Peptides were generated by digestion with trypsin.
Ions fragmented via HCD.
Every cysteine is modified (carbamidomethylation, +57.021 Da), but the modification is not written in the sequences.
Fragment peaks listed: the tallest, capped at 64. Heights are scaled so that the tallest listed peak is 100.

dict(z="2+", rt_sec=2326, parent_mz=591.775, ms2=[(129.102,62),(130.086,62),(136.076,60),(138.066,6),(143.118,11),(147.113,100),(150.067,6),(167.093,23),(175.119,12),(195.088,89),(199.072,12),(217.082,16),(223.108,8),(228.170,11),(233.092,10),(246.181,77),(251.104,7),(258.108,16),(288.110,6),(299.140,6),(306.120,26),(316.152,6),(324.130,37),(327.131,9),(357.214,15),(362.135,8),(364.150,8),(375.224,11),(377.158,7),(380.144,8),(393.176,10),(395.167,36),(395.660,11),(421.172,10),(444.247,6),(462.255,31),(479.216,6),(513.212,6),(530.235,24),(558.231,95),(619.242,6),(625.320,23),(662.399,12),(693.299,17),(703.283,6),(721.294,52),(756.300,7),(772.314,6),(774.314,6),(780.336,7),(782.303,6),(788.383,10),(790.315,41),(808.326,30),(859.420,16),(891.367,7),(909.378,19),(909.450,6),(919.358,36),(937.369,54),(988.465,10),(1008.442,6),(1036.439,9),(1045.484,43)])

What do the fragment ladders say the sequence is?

The precursor has m/z 591.775 and charge 2+, which gives a neutral mass of 1181.535 Da.

y series, reading in from the C-terminus, initial value water plus a proton (19.018):
y1 147.113: +128.095 = K
y2 246.181: +99.068 = V
y3 375.224: +129.043 = E
y4 462.255: +87.031 = S
y5 625.320: +163.065 = Y
y6 788.383: +163.063 = Y
y7 859.420: +71.037 = A
y8 988.465: +129.045 = E
y9 1045.484: +57.019 = G
Last y -> MH+ (whole peptide): 137.06 = H

The b ladder begins at 1.007 (a proton) and is read from the N-terminus:
b2 195.088: +194.081 = a gap, perhaps G + H
b3 324.130: +129.042 = E
b4 395.167: +71.037 = A
b5 558.231: +163.064 = Y
b6 721.294: +163.063 = Y
b7 808.326: +87.032 = S
b8 937.369: +129.043 = E
b9 1036.439: +99.070 = V
Taking water and the last b ion from MH+ leaves 128.09 = K

Assigned peptide HGEAYYSEVK, theoretical mass 1181.535 Da.

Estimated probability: 0.99
Fragment annotation:
- y1-H2O, 129.102
- y1-NH3, 130.086
- immonium Y, 136.076
- y1, 147.113
- a2, 167.093
- b2, 195.088
- int SE-H2O, 199.072
- int SE, 217.082
- int YS-CO, 223.108
- y2-H2O, 228.170
- int YS-H2O, 233.092
- y2, 246.181
- int YS, 251.104
- int GEA, 258.108
- b3-H2O, 306.120
- int SEV, 316.152
- b3, 324.130
- y3-H2O, 357.214
- int YSE-H2O, 362.135
- int EAY, 364.150
- y3, 375.224
- b4-H2O, 377.158
- int YSE, 380.144
- b4, 395.167
- b7-H2O^2, 395.660
- int GEAY, 421.172
- y4-H2O, 444.247
- y4, 462.255
- int YSEV, 479.216
- a5, 530.235
- b5, 558.231
- y5, 625.320
- a6, 693.299
- b6-H2O, 703.283
- b6, 721.294
- a7, 780.336
- y6, 788.383
- b7-H2O, 790.315
- b7, 808.326
- y7, 859.420
- a8, 909.378
- b8-H2O, 919.358
- b8, 937.369
- y8, 988.465
- a9, 1008.442
- b9, 1036.439
- y9, 1045.484